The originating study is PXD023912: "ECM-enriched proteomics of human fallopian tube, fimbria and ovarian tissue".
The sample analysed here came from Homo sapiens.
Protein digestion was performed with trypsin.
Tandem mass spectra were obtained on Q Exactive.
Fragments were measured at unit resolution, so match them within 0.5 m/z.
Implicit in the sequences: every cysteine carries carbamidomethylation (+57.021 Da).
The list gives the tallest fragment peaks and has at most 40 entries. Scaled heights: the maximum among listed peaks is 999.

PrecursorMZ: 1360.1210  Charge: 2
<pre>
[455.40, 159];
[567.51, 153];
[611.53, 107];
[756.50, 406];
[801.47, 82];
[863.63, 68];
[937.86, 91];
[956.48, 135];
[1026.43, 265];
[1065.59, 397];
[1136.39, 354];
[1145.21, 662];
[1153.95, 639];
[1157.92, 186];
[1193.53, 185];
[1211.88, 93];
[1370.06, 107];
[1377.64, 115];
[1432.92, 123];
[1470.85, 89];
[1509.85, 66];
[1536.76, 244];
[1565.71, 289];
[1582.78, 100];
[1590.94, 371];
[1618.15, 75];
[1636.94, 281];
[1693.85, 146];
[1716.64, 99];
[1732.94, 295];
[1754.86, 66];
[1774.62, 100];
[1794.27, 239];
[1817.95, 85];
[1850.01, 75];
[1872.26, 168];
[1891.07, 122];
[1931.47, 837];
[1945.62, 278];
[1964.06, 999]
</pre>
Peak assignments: b8+ at 756.50 | y11+ at 1026.43 | b12+ at 1136.39 | y25++ at 1153.95 | b13+ at 1193.53 | y17-NH3+ at 1509.85 | b17+ at 1565.71 | b18+ at 1636.94 | b19+ at 1693.85 | y22+ at 1964.06
Best match: GAP[+15.9949]GDRGEP[+15.9949]GPP[+15.9949]GPAGFAGPP[+15.9949]GADGQP[+15.9949]GAK
How sure: doubtful
Observed mass: 2718.227 Da